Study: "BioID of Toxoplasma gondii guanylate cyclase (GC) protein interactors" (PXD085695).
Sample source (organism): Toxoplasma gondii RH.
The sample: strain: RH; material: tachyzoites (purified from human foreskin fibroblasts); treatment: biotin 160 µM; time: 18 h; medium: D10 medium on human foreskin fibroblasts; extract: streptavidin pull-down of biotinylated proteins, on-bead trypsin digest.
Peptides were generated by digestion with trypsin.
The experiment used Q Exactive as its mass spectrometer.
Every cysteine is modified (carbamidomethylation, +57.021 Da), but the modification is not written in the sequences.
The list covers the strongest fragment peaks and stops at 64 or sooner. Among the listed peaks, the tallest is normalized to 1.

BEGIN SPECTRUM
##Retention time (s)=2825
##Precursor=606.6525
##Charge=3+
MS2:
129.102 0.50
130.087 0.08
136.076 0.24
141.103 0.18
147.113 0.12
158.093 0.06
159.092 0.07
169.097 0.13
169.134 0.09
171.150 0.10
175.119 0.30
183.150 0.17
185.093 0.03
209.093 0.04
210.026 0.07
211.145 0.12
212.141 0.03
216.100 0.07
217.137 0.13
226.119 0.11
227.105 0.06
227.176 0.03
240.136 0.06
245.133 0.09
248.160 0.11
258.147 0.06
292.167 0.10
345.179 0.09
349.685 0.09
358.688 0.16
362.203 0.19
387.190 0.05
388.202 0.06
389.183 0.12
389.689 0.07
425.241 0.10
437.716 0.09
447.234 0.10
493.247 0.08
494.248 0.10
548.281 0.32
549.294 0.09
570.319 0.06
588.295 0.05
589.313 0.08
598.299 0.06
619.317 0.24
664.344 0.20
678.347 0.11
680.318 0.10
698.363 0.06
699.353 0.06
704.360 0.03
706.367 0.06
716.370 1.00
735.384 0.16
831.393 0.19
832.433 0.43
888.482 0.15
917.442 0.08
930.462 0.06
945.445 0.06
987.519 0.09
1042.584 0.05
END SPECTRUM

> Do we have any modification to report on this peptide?
The answer is no.

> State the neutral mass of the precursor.
M = (m/z − 1.00728) × 3 = 1816.936 Da.

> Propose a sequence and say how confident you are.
{"YKTGVEPLVDPATNSAR": "high, 99%"}

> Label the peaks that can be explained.
  175.12 y1+
  447.23 y4+
  548.28 y5+
  619.32 y6+
  716.37 y7+
  358.69 y7++
  831.39 y8+
  930.46 y9+
  292.17 b2+
  678.35 b6+
  388.20 b7++
  888.48 b8+
  158.09 y1-NH3+
  698.36 y7-H2O+
  699.35 y7-NH3+
  349.69 y7-H2O++
  704.36 y14-H2O++
  141.10 int. PA-CO
  169.10 int. PA
  183.15 int. PL-CO
  211.15 int. PL
  216.10 int. TN
  240.14 int. TGV-H2O
  258.15 int. TGV
  387.19 int. TGVE
  425.24 int. PLVD
  136.08 imm Y